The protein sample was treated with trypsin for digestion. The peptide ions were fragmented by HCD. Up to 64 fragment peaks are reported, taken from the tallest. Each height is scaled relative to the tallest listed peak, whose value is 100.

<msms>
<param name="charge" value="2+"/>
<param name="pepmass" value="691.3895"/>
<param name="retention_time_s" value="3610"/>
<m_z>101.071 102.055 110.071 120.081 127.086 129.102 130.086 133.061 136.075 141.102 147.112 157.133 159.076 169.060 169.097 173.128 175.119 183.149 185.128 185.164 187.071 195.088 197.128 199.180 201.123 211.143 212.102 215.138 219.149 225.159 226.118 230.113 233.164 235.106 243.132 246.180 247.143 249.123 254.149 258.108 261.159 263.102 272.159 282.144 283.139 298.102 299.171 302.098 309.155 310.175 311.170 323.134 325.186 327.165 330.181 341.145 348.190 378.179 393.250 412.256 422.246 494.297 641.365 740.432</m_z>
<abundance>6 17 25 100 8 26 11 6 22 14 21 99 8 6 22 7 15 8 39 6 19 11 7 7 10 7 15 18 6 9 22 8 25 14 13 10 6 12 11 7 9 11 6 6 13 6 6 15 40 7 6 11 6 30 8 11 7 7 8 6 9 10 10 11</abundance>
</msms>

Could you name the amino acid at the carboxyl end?
Residue: lysine (K).

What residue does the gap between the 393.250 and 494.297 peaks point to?
Here the gap is 101.047, a match for threonine (T) with its residue mass of 101.048.

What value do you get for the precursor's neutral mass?
By the relation M = (m/z − 1.00728) × 2, M is 1380.764 Da.

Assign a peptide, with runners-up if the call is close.
ALEGATVVFTFVK (0.99)

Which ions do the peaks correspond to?
y1 = 147.11, y2 = 246.18, y3 = 393.25, y4 = 494.30, y5 = 641.37, y6 = 740.43, b2 = 185.13, y1-H2O = 129.10, y1-NH3 = 130.09, a2 = 157.13, int. GAT-H2O = 212.10, int. GAT = 230.11, int. ATV-H2O = 254.15, int. EGA = 258.11, int. ATV = 272.16, int. VFT-H2O = 330.18, int. VFT = 348.19, immonium E = 102.06, immonium F = 120.08

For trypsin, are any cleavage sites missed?
It has none.

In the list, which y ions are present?
y1, y2, y3, y4, y5 and y6.

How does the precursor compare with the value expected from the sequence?
The error is -0.6 ppm relative to the theoretical m/z of 691.3899.